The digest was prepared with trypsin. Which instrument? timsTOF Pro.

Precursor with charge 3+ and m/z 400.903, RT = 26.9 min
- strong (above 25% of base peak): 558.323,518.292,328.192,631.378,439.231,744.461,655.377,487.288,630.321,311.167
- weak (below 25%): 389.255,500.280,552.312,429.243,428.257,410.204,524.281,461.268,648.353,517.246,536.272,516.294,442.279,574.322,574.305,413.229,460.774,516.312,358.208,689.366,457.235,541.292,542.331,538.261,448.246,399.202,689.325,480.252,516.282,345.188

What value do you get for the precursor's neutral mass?
The expression (m/z − 1.00728) × 3 evaluates to 1199.687 Da.

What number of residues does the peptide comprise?
It has 10 residues.

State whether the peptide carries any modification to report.
None.

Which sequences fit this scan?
{"QVTQLLENKK": "confident, 99%"}

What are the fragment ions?
b3-H2O: 311.167
y3: 389.255
a4: 429.243
b4-H2O: 439.231
b4: 457.235
y8++: 487.288
y4-H2O: 500.280
y4: 518.292
b5-H2O: 552.312
y5: 631.378
y6: 744.461

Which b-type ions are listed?
b4.

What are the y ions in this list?
y3, y4, y5, y6 and y8.

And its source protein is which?
adenosylhomocysteine nucleosidase (DWW04_09715, A0A0K2HGX9), residues 15 to 24.